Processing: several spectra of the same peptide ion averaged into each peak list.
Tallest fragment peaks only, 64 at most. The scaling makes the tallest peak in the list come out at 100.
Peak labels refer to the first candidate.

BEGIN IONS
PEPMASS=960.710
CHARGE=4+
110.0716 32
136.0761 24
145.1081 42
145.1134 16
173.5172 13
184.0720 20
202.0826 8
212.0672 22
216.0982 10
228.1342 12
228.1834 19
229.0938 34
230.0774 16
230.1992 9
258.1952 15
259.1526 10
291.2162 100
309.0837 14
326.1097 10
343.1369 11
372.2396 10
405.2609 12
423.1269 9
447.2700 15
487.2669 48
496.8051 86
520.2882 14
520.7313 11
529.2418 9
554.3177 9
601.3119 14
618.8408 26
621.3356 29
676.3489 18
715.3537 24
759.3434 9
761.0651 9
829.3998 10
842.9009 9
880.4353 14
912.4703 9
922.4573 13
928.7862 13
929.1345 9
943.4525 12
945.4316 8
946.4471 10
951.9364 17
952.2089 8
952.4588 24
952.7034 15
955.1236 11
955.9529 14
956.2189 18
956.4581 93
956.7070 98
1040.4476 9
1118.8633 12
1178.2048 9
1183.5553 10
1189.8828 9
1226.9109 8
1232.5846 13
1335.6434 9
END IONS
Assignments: 291.2162: y1, 520.2882: y3, 621.3356: y4, 447.2700: y5++, 496.8051: y6++, 554.3177: y7++, 618.8408: y8++, 676.3489: y9++, 761.0651: y16+++, 1335.6434: y19++, 258.1952: b1, 372.2396: b2, 487.2669: b3, 601.3119: b4, 715.3537: b5, 829.3998: b6, 230.1992: a1, 956.2189: precursor-H2O++++, 956.4581: precursor-NH3++++, 202.0826: int ND-CO, 216.0982: int NT, 228.1342: int NI, 229.0938: int NN, 230.0774: int ND, 343.1369: int NNN, 145.1081: cleaved tag, 956.7070: precursor-NH3++++ isotope
Rank 1: (itraq4)-INDNNNNNINC(cam)DNTK(itraq4)NNVDDEDVK(itraq4)TNDK(itraq4)
Assignment confidence: confident, 99%
PTMs: an iTRAQ 4-plex tag on the N-terminus, carbamidomethylation on C11, an iTRAQ 4-plex tag on K15, an iTRAQ 4-plex tag on K24 and an iTRAQ 4-plex tag on K28
Monoisotopic mass: 3838.8111 Da
Explained intensity: 62%

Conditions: The origin of the sample is Plasmodium falciparum. For these spectra the fragmentation method was HCD.